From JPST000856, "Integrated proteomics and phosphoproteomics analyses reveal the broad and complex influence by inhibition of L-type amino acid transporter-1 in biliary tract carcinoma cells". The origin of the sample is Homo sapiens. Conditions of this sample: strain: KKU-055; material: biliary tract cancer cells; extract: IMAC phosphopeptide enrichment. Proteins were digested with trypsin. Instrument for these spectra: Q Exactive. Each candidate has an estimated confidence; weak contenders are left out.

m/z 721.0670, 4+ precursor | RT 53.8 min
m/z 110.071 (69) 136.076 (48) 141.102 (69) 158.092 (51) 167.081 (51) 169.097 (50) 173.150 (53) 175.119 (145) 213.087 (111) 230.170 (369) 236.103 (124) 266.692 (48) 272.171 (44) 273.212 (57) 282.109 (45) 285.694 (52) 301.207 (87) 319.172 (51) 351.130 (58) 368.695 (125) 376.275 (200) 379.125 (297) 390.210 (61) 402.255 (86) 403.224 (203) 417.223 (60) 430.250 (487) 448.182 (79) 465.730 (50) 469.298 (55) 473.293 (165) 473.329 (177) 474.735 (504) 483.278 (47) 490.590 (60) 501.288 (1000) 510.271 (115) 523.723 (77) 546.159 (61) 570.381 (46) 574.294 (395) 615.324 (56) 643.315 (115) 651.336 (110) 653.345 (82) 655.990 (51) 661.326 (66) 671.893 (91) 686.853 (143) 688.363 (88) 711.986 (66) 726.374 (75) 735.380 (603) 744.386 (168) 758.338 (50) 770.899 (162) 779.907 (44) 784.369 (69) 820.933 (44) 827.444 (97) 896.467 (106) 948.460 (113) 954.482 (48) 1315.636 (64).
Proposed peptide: unknown
Neutral mass: 2880.239 Da